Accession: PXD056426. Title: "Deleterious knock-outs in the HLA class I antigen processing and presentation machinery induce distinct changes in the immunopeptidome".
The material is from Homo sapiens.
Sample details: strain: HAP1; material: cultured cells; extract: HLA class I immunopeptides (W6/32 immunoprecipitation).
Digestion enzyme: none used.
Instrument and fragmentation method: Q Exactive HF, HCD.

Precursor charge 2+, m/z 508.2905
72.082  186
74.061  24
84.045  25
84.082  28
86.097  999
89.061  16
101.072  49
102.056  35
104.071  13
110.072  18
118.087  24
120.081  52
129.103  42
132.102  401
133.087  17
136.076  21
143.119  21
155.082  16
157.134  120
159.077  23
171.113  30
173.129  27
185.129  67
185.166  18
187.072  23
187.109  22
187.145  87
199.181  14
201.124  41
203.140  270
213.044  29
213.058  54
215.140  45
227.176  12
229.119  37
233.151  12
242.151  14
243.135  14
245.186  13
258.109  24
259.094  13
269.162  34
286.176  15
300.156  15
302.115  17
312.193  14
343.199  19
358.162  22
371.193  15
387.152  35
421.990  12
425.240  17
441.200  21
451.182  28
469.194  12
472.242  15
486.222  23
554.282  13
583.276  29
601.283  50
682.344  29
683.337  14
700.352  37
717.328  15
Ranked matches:
* TLQEEVIAL (confidence 0.99)
Modified residues: none | Molecular formula: C45H78N10O16 | Calculated monoisotopic mass: 1014.5597 Da | Precursor error: +6.6 ppm | Intensity explained: 74% | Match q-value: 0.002 | From protein: Nucleoporin NUP188 (NUP188, Q5SRE5) | Observed mass: 1014.566 Da
Marked peaks:
72.082  186 V immonium
74.061  24 a1
84.045  25 E-H2O immonium
84.082  28 unknown
86.097  999 L/I immonium
89.061  16 unknown
101.072  49 Q immonium
102.056  35 E immonium
104.071  13 unknown
110.072  18 unknown
118.087  24 unknown
120.081  52 unknown
129.103  42 unknown
132.102  401 y1
133.087  17 unknown
136.076  21 unknown
143.119  21 unknown
155.082  16 unknown
157.134  120 unknown
159.077  23 unknown
171.113  30 unknown
173.129  27 unknown
185.129  67 y2-H2O
185.166  18 unknown
187.072  23 unknown
187.109  22 unknown
187.145  87 a2
199.181  14 unknown
201.124  41 int(EV-CO)
203.140  270 y2
213.044  29 unknown
213.058  54 unknown
215.140  45 b2
227.176  12 unknown
229.119  37 int(EV)
233.151  12 unknown
242.151  14 int(LQ)
243.135  14 unknown
245.186  13 unknown
258.109  24 int(QE)
259.094  13 int(EE)
269.162  34 unknown
286.176  15 unknown
300.156  15 unknown
302.115  17 unknown
312.193  14 unknown
343.199  19 b3
358.162  22 int(EEV)
371.193  15 int(LQE)
387.152  35 int(QEE)
421.990  12 unknown
425.240  17 unknown
441.200  21 unknown
451.182  28 unknown
469.194  12 unknown
472.242  15 b4
486.222  23 int(QEEV)
554.282  13 unknown
583.276  29 b5-H2O
601.283  50 b5
682.344  29 b6-H2O
683.337  14 unknown
700.352  37 b6
717.328  15 unknown